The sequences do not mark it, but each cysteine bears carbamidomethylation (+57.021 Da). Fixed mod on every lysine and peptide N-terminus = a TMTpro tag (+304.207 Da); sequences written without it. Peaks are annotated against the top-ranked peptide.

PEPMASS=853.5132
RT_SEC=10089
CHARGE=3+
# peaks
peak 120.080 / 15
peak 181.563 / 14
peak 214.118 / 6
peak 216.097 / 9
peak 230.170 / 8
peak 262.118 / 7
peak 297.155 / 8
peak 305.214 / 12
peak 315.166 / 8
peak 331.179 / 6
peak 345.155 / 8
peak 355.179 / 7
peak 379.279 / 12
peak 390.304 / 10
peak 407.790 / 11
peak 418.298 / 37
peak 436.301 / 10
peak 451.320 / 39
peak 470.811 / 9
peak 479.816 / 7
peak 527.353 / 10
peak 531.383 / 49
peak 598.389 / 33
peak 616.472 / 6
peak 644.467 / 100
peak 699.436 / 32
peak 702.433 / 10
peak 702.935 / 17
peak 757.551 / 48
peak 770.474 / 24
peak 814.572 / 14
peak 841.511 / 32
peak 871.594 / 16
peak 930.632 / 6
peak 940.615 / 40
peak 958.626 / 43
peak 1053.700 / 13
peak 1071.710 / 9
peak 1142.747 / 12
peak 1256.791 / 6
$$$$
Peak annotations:
451.320  y1
598.389  y2
699.436  y3
770.474  y4
841.511  y5
418.298  b1
531.383  b2
644.467  b3
757.551  b4
814.572  b5
871.594  b6
958.626  b7
1071.710  b8
1142.747  b9
1256.791  b10
940.615  b7-H2O
1053.700  b8-H2O
390.304  a1
616.472  a3
930.632  a7
214.118  int. NV
216.097  int. TN
262.118  int. NF
297.155  int. TNV-H2O
315.166  int. TNV
120.080  imm F
305.214  tag ion
Top hit: ILIIGGSIANFTNVAATFK
Assignment confidence: high, 99%
PTMs: only the fixed ones; Formula: C107[13C]14H198N24[15N]4O31; Calculated mass: 2557.5129 Da; Precursor error: +1.9 ppm; Share of listed intensity explained: 83%; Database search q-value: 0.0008; Species: Homo sapiens; Observed mass: 2557.518 Da; Stretches of unproven order: F11-V14

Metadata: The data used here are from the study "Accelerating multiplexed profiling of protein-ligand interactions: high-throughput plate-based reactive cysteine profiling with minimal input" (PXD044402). Taxonomy: Homo sapiens. Protein cleavage by trypsin. Acquisition: HCD on Orbitrap Eclipse.